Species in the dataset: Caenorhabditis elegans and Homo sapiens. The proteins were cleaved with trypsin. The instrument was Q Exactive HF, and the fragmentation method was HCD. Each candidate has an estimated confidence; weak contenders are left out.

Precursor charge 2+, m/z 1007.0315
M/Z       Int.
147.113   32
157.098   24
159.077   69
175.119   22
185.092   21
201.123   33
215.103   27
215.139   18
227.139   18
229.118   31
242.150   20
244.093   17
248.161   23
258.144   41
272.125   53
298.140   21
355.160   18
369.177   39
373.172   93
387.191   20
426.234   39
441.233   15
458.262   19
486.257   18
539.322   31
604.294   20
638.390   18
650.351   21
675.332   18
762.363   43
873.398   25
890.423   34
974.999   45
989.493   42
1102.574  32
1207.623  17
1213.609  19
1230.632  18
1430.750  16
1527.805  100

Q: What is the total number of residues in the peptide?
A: It has 19 residues.

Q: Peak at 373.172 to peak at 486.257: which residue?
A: It works out to 113.085, which fits leucine or isoleucine (L/I) (residue mass 113.084).

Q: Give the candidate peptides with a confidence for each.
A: SAVDLPSLQLVQSANDVEK 99%

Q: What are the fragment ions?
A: 147.113 is y1, 157.098 is internal PS-CO, 159.077 is b2, 185.092 is internal PS, 201.123 is internal SL, 215.103 is internal VD, 229.118 is internal DL, 242.150 is internal LQ, 258.144 is b3, 355.160 is b4-H2O, 373.172 is b4, 426.234 is internal PSLQ, 458.262 is a5, 486.257 is b5, 539.322 is internal PSLQL, 604.294 is y5, 638.390 is internal PSLQLV, 675.332 is y6, 762.363 is y7, 873.398 is y8-NH3, 890.423 is y8, 989.493 is y9, 1102.574 is y10, 1213.609 is y11-NH3, 1230.632 is y11, 1430.750 is y13, 1527.805 is y14

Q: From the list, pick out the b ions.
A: b2, b3, b4 and b5.

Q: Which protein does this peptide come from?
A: Piezo-type mechanosensitive ion channel component 1 (pezo-1, A0A061ACU2, Caenorhabditis elegans), residues 1566 to 1584.